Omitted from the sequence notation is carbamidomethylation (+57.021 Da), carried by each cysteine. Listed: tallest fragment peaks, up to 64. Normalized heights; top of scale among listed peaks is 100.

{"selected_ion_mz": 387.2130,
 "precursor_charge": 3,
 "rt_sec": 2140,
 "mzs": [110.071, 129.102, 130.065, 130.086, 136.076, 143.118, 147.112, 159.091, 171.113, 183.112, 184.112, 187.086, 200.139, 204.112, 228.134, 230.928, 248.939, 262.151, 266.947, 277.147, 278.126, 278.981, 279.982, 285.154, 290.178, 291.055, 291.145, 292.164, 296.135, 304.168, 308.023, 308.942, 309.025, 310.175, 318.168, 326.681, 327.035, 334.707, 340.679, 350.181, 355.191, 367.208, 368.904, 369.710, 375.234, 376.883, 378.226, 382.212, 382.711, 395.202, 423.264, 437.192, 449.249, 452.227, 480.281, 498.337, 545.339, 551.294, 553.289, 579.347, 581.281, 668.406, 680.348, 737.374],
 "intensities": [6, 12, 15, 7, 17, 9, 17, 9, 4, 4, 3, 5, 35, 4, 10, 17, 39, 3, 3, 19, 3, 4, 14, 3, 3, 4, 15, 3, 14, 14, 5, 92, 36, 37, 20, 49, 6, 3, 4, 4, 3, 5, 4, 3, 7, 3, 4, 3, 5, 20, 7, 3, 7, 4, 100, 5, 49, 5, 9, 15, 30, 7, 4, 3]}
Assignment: GTHVWVGLYK (confident)
Mods: none
Precursor mass error: -1.2 ppm
Measured neutral mass: 1158.617 Da
Order taken from the database: G1-H3
Explained peaks: 110.071 is imm H | 129.102 is y_1-H2O | 130.086 is y_1-NH3 | 136.076 is imm Y | 147.112 is y_1 | 159.091 is imm W | 278.126 is b_3-H2O | 290.178 is y_5^2+ | 291.145 is b_5^2+ | 292.164 is y_2-H2O | 296.135 is b_3 | 310.175 is y_2 | 340.679 is b_6^2+ | 367.208 is a_4 | 395.202 is b_4 | 480.281 is y_4 | 553.289 is a_5 | 579.347 is y_5 | 581.281 is b_5 | 680.348 is b_6 | 737.374 is b_7

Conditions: Sample conditions: run type: standard. Method used for fragmentation: HCD. Material: synthetic peptides.